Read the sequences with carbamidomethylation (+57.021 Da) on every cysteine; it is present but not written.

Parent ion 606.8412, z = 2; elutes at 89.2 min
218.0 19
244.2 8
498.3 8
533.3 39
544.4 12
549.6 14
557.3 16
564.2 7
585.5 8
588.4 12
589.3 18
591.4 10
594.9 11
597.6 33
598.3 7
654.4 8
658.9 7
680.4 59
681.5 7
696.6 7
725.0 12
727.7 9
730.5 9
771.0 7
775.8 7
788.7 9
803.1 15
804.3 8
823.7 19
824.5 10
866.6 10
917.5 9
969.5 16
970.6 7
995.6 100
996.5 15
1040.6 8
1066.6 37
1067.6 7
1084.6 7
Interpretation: (+26.02)-VGIIRDWEAK (strong)
Modifications: an acetaldehyde adduct on the N-terminus | Theoretical neutral mass: 1211.6663 Da | Precursor error: +1.3 ppm | Matched intensity: 56% | Taxon: Staphylococcus aureus | Observed mass: 1211.668 Da | Residues whose order the peaks leave open: G2-I3, I4-D6
Fragment assignments: y2 +AK at 218.0, y4 +WE at 533.3, y7 +IRD at 917.5, y9 2+ +GI at 544.4, b6 at 680.4, b7 +W at 866.6, b8 +E at 995.6, b8 2+ at 498.3, b9 +A at 1066.6, prec-H2O 2+ at 597.6, b6 M+1 at 681.5, b8 M+1 at 996.5, b9 M+1 at 1067.6

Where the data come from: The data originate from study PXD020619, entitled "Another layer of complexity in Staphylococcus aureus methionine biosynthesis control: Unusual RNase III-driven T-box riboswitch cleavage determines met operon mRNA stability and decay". The analysed material came from Staphylococcus aureus subsp. aureus str. Newman. Cleavage enzyme: trypsin. Fragmentation mode: CID. The fragment scans are low resolution (about ±0.5 m/z).